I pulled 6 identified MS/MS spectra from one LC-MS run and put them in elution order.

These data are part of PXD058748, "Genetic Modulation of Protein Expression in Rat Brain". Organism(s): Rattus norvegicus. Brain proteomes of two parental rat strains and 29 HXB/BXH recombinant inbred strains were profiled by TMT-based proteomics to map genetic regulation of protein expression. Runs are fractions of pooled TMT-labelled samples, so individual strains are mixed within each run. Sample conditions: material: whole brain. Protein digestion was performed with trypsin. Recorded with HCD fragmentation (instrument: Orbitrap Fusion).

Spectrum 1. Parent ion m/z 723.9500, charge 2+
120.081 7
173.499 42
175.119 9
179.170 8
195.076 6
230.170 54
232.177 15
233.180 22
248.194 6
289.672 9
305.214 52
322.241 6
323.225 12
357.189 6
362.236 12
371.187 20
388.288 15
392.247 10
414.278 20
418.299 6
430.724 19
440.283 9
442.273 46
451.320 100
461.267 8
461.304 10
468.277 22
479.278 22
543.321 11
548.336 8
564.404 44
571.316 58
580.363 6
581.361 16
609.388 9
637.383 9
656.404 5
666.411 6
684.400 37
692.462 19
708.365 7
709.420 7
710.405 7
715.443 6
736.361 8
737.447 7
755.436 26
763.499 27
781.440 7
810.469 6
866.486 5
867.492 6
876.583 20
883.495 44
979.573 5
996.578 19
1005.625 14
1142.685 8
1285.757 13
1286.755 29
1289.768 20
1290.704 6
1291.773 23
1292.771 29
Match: [TMTpro]-HELAQLK[TMTpro]
Confidence in the match: confident, 99%
Runners-up: none found
Intensity explained: 47%
Fragment annotation: 451.320 = y1+; 564.404 = y2+; 692.462 = y3+; 763.499 = y4+; 876.583 = y5+; 1005.625 = y6+; 442.273 = b1+; 571.316 = b2+; 684.400 = b3+; 755.436 = b4+; 883.495 = b5+; 996.578 = b6+; 414.278 = a1+; 543.321 = a2+; 656.404 = a3+; 305.214 = tag ion

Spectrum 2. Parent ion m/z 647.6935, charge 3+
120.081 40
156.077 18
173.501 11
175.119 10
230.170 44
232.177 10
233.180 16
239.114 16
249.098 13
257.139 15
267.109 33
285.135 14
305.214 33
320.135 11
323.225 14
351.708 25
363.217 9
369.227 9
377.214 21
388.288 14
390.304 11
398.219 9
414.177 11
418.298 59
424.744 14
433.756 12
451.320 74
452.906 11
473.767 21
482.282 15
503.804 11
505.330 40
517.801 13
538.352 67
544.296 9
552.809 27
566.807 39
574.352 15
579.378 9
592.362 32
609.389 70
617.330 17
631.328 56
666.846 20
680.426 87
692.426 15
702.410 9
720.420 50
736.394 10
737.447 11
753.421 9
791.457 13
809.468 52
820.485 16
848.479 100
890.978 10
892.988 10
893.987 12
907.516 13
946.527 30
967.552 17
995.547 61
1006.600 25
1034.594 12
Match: [TMTpro]-LSSQQFHEAASK[TMTpro]
Confidence in the match: confident, 99%
Runners-up: none found
Intensity explained: 71%
Organism: Rattus norvegicus
Fragment annotation: 451.320 = y1+; 538.352 = y2+; 609.389 = y3+; 680.426 = y4+; 809.468 = y5+; 946.527 = y6+; 473.767 = y6++; 418.298 = b1+; 505.330 = b2+; 592.362 = b3+; 720.420 = b4+; 848.479 = b5+; 995.547 = b6+; 566.807 = b7++; 631.328 = b8++; 666.846 = b9++; 791.457 = y5-H2O+; 574.352 = b3-H2O+; 702.410 = b4-H2O+; 390.304 = a1+; 692.426 = a4+; 820.485 = a5+; 967.552 = a6+; 239.114 = int. HE-CO; 249.098 = int. HE-H2O; 257.139 = int. FH-CO; 267.109 = int. HE; 285.135 = int. FH; 414.177 = int. FHE; 120.081 = imm. F; 305.214 = tag ion

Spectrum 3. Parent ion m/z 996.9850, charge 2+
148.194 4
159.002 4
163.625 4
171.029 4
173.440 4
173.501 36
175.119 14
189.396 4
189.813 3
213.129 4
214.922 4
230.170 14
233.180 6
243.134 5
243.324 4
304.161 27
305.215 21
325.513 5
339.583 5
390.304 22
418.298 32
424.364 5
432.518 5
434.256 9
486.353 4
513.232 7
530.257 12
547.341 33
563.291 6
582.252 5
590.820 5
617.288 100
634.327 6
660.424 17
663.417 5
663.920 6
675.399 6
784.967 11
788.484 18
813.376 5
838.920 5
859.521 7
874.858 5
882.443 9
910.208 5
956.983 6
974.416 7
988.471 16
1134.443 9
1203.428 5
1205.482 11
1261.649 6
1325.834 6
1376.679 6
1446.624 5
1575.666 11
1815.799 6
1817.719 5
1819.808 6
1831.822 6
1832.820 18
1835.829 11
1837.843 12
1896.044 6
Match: [TMTpro]-IELQAC[Carbamidomethyl]NQDSPEER
Confidence in the match: confident, 99%
Runners-up: none found
Intensity explained: 57%
Fragment annotation: 175.119 = y1+; 304.161 = y2+; 530.257 = y4+; 617.288 = y5+; 974.416 = y8+; 1134.443 = y9+; 1205.482 = y10+; 1446.624 = y12+; 1575.666 = y13+; 418.298 = b1+; 547.341 = b2+; 660.424 = b3+; 788.484 = b4+; 859.521 = b5+; 1261.649 = b8+; 1376.679 = b9+; 513.232 = y4-NH3+; 390.304 = a1+; 988.471 = precursor-NH3++; 243.134 = int. EL; 305.215 = tag ion

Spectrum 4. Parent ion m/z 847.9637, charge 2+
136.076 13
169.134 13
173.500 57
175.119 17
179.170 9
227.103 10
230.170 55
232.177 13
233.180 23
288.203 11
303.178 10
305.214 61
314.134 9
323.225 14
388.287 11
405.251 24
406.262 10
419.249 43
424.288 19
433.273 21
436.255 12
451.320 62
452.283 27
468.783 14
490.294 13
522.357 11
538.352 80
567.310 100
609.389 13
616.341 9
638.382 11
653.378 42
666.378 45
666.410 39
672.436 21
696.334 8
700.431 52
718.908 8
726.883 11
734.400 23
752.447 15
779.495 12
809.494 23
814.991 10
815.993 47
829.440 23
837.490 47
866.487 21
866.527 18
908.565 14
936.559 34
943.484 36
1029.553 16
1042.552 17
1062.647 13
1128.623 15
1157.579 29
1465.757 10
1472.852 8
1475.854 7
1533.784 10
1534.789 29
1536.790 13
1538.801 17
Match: [TMTpro]-FDVYNVDSK[TMTpro]
Confidence in the match: confident, 99%
Runners-up: none found
Intensity explained: 41%
Organism: Rattus norvegicus
Fragment annotation: 451.320 = y1+; 538.352 = y2+; 653.378 = y3+; 752.447 = y4+; 866.487 = y5+; 1029.553 = y6+; 1128.623 = y7+; 452.283 = b1+; 567.310 = b2+; 666.378 = b3+; 829.440 = b4+; 943.484 = b5+; 1042.552 = b6+; 1157.579 = b7+; 424.288 = a1+; 638.382 = a3+; 136.076 = imm. Y; 305.214 = tag ion

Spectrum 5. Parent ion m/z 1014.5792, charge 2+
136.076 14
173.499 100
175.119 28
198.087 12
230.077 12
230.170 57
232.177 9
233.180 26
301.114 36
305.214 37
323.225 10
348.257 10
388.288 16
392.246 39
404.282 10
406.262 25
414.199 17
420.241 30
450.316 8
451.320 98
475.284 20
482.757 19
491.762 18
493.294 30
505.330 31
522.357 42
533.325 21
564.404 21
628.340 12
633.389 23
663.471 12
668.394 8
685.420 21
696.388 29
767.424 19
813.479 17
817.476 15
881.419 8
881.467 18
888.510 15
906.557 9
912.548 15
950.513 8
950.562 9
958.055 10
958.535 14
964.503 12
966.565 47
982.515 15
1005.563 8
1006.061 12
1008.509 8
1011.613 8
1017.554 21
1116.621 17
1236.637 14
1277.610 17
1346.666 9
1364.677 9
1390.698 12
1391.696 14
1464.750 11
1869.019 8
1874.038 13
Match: [TMTpro]-TSPLNAEVVQYAK[TMTpro]
Confidence in the match: confident, 99%
Runners-up: none found
Intensity explained: 34%
Fragment annotation: 451.320 = y1+; 522.357 = y2+; 685.420 = y3+; 813.479 = y4+; 912.548 = y5+; 1011.613 = y6+; 406.262 = b1+; 493.294 = b2+; 817.476 = b5+; 888.510 = b6+; 1017.554 = b7+; 1116.621 = b8+; 505.330 = y2-NH3+; 668.394 = y3-NH3+; 475.284 = b2-H2O+; 414.199 = int. NAEV; 136.076 = imm. Y; 305.214 = tag ion

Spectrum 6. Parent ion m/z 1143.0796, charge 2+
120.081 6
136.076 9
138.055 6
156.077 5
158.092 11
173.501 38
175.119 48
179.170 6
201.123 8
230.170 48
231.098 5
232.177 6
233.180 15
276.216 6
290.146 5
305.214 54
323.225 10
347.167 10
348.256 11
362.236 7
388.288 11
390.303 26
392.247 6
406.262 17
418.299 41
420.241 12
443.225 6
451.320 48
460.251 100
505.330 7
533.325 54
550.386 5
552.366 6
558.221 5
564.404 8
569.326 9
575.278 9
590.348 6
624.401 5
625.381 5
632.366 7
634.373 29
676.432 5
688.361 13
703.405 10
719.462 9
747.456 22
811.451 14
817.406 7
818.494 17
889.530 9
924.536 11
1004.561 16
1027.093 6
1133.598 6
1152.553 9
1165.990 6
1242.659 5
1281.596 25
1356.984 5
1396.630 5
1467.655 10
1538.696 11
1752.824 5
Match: [TMTpro]-IDTIAADESFTELDLGDR
Confidence in the match: confident, 99%
Runners-up: none found
Intensity explained: 60%
Organism: Rattus norvegicus
Fragment annotation: 175.119 = y1+; 290.146 = y2+; 347.167 = y3+; 460.251 = y4+; 575.278 = y5+; 688.361 = y6+; 817.406 = y7+; 1152.553 = y10+; 1281.596 = y11+; 1396.630 = y12+; 1467.655 = y13+; 1538.696 = y14+; 1752.824 = y16+; 418.299 = b1+; 533.325 = b2+; 634.373 = b3+; 747.456 = b4+; 818.494 = b5+; 889.530 = b6+; 1004.561 = b7+; 1133.598 = b8+; 158.092 = y1-NH3+; 443.225 = y4-NH3+; 390.303 = a1+; 505.330 = a2+; 719.462 = a4+; 231.098 = int. TE; 120.081 = imm. F; 305.214 = tag ion